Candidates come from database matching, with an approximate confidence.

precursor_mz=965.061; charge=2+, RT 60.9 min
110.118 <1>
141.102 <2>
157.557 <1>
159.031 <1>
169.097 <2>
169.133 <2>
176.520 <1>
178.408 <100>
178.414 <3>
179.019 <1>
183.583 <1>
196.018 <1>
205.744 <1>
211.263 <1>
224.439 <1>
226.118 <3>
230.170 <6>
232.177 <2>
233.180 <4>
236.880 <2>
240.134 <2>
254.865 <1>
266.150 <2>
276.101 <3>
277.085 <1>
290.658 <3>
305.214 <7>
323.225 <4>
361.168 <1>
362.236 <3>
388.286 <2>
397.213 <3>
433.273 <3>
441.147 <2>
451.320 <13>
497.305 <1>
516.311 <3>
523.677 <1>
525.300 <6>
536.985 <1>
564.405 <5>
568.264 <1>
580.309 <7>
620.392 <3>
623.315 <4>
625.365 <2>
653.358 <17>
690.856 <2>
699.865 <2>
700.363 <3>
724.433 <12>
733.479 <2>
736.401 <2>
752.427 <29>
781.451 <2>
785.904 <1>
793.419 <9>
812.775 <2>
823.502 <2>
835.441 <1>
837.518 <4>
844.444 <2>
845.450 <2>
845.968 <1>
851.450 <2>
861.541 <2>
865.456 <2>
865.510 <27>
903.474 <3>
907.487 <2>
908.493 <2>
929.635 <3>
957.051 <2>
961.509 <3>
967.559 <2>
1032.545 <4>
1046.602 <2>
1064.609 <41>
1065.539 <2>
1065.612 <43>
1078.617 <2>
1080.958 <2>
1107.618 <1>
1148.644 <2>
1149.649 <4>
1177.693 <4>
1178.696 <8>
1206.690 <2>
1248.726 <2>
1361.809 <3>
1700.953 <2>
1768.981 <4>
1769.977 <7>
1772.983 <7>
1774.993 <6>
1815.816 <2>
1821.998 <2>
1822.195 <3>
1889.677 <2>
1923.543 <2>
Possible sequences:
1. (tmtpro)-GYQVIPGSVC(cam)LK(tmtpro) 0.99
PTMs: a TMTpro tag on the N-terminus, carbamidomethylation on C10 and a TMTpro tag on K12 | Molecular formula: C75[13C]14H147N17[15N]4O23S | Calculated monoisotopic mass: 1928.1050 Da | Explained intensity: 42% | Cleavages seen: 10 of 11 | Protein: RNA-binding protein 12 (RBM12, Q9NTZ6) | Protein positions: 878-889 | Taxon: Homo sapiens | Specificity: one end was not made by the enzyme
Explained peaks: 305.21 (tag ion), 362.24 (b1), 451.32 (y1), 497.31 (a2), 525.30 (b2), 564.41 (y2), 625.37 (a3), 653.36 (b3), 724.43 (y3), 752.43 (b4), 823.50 (y4), 837.52 (a5), 865.51 (b5), 967.56 (y6), 1046.60 (y7-H2O), 1064.61 (y7), 1065.61 (y7 13C), 1177.69 (y8)

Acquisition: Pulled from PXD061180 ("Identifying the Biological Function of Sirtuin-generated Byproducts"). The sample was sourced from Homo sapiens. Digestion of the proteins employed trypsin. Which instrument and fragmentation? Orbitrap Fusion Lumos and HCD.